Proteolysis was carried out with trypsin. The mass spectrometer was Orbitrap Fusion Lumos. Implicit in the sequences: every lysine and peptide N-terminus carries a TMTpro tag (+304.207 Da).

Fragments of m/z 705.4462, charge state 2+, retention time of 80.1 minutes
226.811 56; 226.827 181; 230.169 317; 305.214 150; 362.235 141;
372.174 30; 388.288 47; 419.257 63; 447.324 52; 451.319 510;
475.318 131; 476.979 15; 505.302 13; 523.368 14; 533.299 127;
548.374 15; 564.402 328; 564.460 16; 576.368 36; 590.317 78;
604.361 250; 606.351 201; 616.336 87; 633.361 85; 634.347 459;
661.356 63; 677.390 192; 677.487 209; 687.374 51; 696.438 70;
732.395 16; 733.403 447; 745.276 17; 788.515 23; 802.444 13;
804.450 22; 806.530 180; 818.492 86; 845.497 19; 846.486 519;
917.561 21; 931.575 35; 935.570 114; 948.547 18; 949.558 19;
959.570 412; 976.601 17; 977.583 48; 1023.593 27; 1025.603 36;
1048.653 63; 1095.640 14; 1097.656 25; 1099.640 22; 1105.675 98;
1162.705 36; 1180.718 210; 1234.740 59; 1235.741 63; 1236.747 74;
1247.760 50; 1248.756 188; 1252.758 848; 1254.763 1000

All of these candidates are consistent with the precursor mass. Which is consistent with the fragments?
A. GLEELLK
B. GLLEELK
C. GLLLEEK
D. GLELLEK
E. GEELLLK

It is A, GLEELLK. Matched b and y ions by option: 12 for A, 8 for B, 6 for C, 8 for D and 8 for E.

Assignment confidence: confident
Annotated peaks:
846.49: b5
451.32: y1
733.40: b4
959.57: b6
564.40: y2
604.36: b3
677.49: y3
806.53: y4
305.21: intact tag
362.24: b1
475.32: b2
935.57: y5
818.49: a5
696.44: parent-H2O²⁺
1048.65: y6
447.32: a2
576.37: a3
931.58: a6
372.17: int. LEE
788.52: y4-H2O
917.56: y5-H2O